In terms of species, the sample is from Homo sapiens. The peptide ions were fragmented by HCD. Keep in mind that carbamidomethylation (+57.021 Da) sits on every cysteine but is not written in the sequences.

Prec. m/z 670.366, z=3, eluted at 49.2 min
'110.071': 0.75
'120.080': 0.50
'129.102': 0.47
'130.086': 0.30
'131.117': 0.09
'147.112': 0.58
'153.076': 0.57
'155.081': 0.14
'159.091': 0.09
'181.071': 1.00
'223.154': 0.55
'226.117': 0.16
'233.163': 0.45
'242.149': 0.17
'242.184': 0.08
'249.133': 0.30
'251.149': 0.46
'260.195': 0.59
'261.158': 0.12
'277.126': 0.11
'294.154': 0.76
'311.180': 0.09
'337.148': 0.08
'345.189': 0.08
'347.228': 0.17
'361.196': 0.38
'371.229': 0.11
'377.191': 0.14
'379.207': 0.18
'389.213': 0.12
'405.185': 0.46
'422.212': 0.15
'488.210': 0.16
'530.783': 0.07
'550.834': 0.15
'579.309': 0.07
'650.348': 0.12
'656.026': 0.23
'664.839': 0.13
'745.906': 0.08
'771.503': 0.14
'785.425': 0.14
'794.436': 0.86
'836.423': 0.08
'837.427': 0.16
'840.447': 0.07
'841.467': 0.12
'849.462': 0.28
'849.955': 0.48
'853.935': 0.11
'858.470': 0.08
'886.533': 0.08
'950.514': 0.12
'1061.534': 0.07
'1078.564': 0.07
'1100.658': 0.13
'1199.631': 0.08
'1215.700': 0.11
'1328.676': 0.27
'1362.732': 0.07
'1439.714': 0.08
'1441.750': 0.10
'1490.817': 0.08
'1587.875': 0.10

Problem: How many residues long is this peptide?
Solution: Length: 17 residues.

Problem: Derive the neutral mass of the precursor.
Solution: Computed: 2008.076 Da. Method: (m/z − 1.00728) × 3.

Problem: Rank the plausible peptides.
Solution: (+43.01)-HIQPGAFDTLDRLLELK
Probability: 99%

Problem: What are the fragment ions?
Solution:
147.112  y1 +K
260.195  y2 +L
771.503  y6
886.533  y7 +D
1100.658  y9 +TL
550.834  y9++
1490.817  y13
745.906  y13++
1587.875  y14 +P
794.436  y14++
858.470  y15++ +Q
181.071  b1 +(+43.01)-H
294.154  b2 +I
422.212  b3 +Q
129.102  y1-H2O
130.086  y1-NH3
242.184  y2-H2O
371.229  y3-H2O
785.425  y14-H2O++
849.462  y15-H2O++
849.955  y15-NH3++
405.185  b3-NH3
153.076  a1
155.081  int(PG)
226.117  int(QP)
242.149  int(IQ)
488.210  int(PGAFD)
110.071  imm H
120.080  imm F
Likely also present: FIQLWAFDAVK (2+), giving b2 261.158, b3 389.213, y5 579.309, y6 650.348, y7 836.423